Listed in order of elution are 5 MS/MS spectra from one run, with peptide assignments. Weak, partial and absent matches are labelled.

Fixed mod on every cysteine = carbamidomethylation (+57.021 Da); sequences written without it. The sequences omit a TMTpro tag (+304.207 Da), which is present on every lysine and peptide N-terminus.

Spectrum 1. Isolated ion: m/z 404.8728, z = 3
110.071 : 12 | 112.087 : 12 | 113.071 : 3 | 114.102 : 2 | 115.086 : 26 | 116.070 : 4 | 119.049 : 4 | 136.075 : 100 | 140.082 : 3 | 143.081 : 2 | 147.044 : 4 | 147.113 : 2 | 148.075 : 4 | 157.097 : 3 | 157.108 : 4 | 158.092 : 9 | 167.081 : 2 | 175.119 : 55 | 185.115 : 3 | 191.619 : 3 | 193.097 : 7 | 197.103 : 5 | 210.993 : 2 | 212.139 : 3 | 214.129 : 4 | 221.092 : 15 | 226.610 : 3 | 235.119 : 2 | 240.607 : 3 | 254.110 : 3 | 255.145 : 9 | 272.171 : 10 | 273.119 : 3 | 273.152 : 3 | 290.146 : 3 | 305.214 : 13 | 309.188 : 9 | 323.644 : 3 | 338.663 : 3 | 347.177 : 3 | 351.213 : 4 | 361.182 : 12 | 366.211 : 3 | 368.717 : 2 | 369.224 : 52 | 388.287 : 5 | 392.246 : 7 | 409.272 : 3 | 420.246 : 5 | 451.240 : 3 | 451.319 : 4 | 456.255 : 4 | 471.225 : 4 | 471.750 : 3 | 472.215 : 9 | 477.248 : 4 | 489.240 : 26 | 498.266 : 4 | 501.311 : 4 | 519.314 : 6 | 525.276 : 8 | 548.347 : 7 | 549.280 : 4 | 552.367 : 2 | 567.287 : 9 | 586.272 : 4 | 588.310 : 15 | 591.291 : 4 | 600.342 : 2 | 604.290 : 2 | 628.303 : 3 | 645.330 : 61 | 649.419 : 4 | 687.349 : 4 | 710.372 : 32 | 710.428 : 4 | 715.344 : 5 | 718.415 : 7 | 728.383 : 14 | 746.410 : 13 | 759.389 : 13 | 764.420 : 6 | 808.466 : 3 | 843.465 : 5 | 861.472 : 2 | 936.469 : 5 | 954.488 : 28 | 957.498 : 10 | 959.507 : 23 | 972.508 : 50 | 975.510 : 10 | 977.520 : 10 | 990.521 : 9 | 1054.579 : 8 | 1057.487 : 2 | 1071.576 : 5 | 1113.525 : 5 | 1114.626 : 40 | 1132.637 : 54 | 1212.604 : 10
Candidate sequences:
1. SRS[Phospho]EPPR (prob. 99%)
Formula: C41[13C]7H83N14[15N]2O18P
Calculated monoisotopic mass: 1211.5984 Da
Measured neutral mass: 1211.597 Da
Fragment matches: 112.087 (immonium R-NH3), 157.108 (y1-H2O), 158.092 (y1-NH3), 175.119 (y1), 185.115 (y3 2+), 255.145 (y2-NH3), 272.171 (y2), 305.214 (cleaved tag), 309.188 (b3-H3PO4 2+), 351.213 (y3-H2O), 369.224 (y3), 392.246 (b1), 471.225 (b5 2+), 498.266 (y4), 548.347 (b2), 567.287 (y5-H3PO4), 687.349 (a3), 715.344 (b3), 746.410 (b4-H3PO4), 843.465 (b5-H3PO4), 1212.604 (prec)

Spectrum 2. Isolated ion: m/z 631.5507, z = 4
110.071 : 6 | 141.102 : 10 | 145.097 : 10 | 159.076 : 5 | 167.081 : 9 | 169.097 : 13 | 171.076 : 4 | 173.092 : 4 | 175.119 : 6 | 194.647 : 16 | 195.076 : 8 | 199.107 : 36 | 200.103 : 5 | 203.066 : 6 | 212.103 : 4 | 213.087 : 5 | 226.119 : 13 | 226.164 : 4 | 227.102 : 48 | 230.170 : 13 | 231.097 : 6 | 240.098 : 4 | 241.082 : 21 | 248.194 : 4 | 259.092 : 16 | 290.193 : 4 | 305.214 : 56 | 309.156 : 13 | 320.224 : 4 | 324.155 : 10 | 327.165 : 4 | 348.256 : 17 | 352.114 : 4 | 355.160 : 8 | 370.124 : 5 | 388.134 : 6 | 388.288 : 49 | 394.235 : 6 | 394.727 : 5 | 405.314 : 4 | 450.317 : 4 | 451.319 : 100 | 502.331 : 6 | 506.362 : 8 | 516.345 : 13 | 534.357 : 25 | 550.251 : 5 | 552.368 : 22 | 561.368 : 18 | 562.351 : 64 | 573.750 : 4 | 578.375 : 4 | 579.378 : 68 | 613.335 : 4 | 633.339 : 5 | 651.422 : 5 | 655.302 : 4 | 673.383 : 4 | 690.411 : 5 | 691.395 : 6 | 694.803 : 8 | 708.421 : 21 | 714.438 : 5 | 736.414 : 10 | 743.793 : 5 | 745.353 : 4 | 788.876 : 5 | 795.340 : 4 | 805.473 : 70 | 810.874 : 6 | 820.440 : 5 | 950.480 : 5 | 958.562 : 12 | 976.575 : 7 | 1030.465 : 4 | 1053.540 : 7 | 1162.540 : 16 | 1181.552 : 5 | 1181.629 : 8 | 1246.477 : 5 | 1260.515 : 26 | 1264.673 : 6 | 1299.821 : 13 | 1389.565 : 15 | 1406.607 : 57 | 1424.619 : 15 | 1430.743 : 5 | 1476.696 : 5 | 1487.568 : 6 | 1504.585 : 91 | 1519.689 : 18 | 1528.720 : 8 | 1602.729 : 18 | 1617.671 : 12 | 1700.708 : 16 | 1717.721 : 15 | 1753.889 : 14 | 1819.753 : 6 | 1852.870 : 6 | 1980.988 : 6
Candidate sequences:
1. SRSS[Phospho]NNDDEDLTPEQK (prob. 65%)
2. SRS[Phospho]SNNDDEDLTPEQK (prob. 30%)
Localization is not certain.
Measured neutral mass: 2522.174 Da
Fragment matches (top candidate): 199.107 (int(TP)), 226.164 (y1 2+), 227.102 (int(PE)), 290.193 (y2 2+), 305.214 (cleaved tag), 355.160 (int(PEQ)), 394.235 (y4-H2O 2+), 394.727 (y4-NH3 2+), 451.319 (y1), 561.368 (y2-H2O), 562.351 (y2-NH3), 579.378 (y2), 690.411 (y3-H2O), 691.395 (y3-NH3), 708.421 (y3), 743.793 (b10-H2O 2+), 805.473 (y4), 810.874 (b12-H3PO4 2+), 1030.465 (b6), 1162.540 (b8-H3PO4), 1260.515 (b8), 1389.565 (b9), 1406.607 (b10-H3PO4), 1476.696 (y10-NH3), 1487.568 (b10-NH3), 1504.585 (b10), 1519.689 (b11-H3PO4), 1617.671 (b11), 1700.708 (b12-H2O)

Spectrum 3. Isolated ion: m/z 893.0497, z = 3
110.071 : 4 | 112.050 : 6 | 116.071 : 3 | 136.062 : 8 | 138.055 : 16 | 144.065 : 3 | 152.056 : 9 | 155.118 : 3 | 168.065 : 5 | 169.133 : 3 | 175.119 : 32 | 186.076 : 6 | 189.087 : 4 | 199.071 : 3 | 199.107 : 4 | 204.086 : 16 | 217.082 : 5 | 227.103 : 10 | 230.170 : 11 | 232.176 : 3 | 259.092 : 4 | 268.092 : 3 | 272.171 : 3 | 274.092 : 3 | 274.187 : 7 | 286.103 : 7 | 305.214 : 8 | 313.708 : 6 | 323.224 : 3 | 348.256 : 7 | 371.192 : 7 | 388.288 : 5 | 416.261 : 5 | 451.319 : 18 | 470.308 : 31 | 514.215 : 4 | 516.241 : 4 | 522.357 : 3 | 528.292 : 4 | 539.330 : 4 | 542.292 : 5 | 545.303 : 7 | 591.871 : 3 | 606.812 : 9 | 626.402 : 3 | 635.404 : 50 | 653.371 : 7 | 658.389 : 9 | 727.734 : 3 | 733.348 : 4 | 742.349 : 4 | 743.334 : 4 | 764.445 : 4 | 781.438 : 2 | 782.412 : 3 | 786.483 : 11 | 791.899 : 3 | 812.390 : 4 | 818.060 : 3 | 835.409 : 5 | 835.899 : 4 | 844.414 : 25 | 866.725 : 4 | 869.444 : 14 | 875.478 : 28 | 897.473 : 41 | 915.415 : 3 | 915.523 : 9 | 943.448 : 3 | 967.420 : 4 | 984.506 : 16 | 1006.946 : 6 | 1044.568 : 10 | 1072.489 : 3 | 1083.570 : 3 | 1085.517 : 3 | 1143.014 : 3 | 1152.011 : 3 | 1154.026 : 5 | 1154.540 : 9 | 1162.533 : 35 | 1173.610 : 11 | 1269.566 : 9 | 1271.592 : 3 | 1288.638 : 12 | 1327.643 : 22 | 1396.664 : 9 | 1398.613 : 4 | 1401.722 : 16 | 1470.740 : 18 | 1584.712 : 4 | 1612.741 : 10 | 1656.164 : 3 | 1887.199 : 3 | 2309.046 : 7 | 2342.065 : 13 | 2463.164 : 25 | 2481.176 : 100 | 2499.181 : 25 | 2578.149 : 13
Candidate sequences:
1. RASYDSVEDS[Phospho]SESENS[Phospho]PVVR (prob. 95%)
Formula: C97[13C]7H168N28[15N]2O48P2
Calculated monoisotopic mass: 2676.1278 Da
Measured neutral mass: 2676.127 Da
Fragment matches: 175.119 (y1), 274.187 (y2), 305.214 (cleaved tag), 470.308 (y4), 539.330 (y5-H3PO4), 542.292 (b7 2+), 606.812 (b8 2+), 653.371 (y6-H3PO4), 742.349 (b11-H3PO4 2+), 782.412 (y7-H3PO4), 869.444 (y8-H3PO4), 897.473 (b5), 967.420 (y8), 984.506 (b6), 1083.570 (b7), 1085.517 (y10-H3PO4), 1327.643 (b9), 1396.664 (b10-H3PO4), 1612.741 (b12-H3PO4)

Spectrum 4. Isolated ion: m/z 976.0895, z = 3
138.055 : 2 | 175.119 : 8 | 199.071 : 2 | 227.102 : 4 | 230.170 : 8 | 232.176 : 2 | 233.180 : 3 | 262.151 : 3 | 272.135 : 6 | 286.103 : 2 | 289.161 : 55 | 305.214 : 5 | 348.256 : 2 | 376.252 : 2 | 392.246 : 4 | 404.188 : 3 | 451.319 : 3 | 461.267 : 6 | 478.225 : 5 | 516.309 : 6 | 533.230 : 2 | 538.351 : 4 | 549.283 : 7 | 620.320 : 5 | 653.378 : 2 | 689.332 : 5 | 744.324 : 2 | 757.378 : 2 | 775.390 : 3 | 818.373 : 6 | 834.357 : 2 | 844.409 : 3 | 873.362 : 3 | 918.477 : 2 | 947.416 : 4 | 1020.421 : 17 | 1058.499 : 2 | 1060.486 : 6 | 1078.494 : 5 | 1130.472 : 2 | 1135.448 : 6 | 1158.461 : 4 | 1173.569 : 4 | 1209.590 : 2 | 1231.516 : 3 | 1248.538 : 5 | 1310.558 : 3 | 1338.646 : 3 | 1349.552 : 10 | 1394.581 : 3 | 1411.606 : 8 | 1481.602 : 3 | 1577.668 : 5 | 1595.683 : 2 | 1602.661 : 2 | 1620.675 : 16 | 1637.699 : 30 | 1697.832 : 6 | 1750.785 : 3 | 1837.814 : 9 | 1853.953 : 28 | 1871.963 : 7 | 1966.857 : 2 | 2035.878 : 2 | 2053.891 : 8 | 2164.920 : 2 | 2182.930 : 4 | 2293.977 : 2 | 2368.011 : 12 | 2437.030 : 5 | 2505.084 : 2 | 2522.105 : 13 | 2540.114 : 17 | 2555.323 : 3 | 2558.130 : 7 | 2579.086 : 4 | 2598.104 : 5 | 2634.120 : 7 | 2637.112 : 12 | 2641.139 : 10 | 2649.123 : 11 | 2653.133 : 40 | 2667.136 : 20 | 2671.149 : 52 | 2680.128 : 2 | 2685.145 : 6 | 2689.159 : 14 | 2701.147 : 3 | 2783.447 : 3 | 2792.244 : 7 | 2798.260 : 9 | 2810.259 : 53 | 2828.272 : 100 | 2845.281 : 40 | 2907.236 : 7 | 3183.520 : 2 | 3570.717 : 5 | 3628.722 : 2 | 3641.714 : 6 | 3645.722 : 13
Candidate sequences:
1. SS[Phospho]GQESESIPEYTAEEEREDNR (prob. 95%)
2. S[Phospho]SGQESESIPEYTAEEEREDNR (prob. 5%)
Localization is not certain.
Formula: C109[13C]7H182N31[15N]2O53P
Calculated monoisotopic mass: 2925.2474 Da
Measured neutral mass: 2925.247 Da
Fragment matches (top candidate): 175.119 (y1), 272.135 (y2-NH3), 289.161 (y2), 305.214 (cleaved tag), 392.246 (b1), 404.188 (y3), 461.267 (b2-H3PO4), 533.230 (y4), 689.332 (y5), 744.324 (b4), 775.390 (b5-H3PO4), 818.373 (y6), 873.362 (b5), 947.416 (y7), 1078.494 (b8-H3PO4), 1130.472 (y9-NH3), 1158.461 (b8-H2O), 1231.516 (y10-NH3), 1248.538 (y10), 1394.581 (y11-NH3), 1411.606 (y11), 1620.675 (y13-NH3), 1637.699 (y13), 1750.785 (y14), 1837.814 (y15), 1966.857 (y16), 2035.878 (y17-H2O), 2053.891 (y17), 2164.920 (y18-H2O), 2182.930 (y18), 2293.977 (y19-NH3), 2368.011 (y20), 2437.030 (y21-H3PO4), 2540.114 (b20-H3PO4)

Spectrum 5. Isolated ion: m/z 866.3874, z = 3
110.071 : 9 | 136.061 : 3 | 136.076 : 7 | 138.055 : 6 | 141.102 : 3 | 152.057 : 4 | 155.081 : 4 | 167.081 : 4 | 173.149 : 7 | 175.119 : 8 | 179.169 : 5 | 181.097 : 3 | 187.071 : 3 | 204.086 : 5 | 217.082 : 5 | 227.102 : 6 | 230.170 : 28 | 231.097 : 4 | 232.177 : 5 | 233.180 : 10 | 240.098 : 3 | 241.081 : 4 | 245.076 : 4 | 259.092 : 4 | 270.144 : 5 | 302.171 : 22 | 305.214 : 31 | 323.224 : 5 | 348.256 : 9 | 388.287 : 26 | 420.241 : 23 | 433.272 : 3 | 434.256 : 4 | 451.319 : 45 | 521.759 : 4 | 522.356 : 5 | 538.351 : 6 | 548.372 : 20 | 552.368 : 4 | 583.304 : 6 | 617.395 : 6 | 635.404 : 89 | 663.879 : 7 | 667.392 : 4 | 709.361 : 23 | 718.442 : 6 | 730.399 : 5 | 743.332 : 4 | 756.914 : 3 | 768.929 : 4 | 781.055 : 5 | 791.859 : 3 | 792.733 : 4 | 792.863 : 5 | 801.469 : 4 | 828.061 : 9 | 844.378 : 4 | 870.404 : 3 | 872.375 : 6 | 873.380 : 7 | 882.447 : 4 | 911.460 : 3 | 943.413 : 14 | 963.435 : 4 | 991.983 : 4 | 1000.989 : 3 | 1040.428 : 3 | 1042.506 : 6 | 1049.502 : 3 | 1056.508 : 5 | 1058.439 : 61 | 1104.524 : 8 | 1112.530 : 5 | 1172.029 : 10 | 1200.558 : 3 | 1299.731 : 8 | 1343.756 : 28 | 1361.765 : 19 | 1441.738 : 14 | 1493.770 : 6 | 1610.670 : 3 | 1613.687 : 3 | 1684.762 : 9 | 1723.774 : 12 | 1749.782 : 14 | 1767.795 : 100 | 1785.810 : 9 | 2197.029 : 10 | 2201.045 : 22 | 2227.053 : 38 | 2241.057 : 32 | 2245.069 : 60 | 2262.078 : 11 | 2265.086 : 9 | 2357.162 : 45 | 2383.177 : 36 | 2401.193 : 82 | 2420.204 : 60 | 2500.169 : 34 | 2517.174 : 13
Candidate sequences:
1. DYCEADGLS[Phospho]ERTT[Phospho]PSK (prob. 75%)
2. DYCEADGLSERT[Phospho]T[Phospho]PSK (prob. 15%)
Localization is not certain.
Measured neutral mass: 2596.140 Da
Fragment matches (top candidate): 136.076 (immonium Y), 305.214 (cleaved tag), 420.241 (b1), 451.319 (y1), 538.351 (y2), 583.304 (b2), 617.395 (y3-H2O), 635.404 (y3), 718.442 (y4-H3PO4), 743.332 (b3), 791.859 (b11-H3PO4 2+), 844.378 (a4), 872.375 (b4), 943.413 (b5), 1040.428 (b6-H2O), 1058.439 (b6), 1441.738 (y10-H3PO4)

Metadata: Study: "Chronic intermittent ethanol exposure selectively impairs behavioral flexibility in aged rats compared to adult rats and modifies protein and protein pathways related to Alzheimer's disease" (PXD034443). The sample material stems from Rattus norvegicus. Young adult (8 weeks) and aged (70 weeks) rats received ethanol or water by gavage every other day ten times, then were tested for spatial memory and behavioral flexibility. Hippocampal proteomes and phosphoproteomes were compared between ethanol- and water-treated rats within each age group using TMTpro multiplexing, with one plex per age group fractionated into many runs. The sample: material: hippocampus; time: aged (70 weeks old at start); extract: phosphopeptide enrichment; tmt mix: ethanol gavage and water gavage rats; fraction: 11. Digestion of the proteins employed trypsin. The instrument was Q Exactive HF.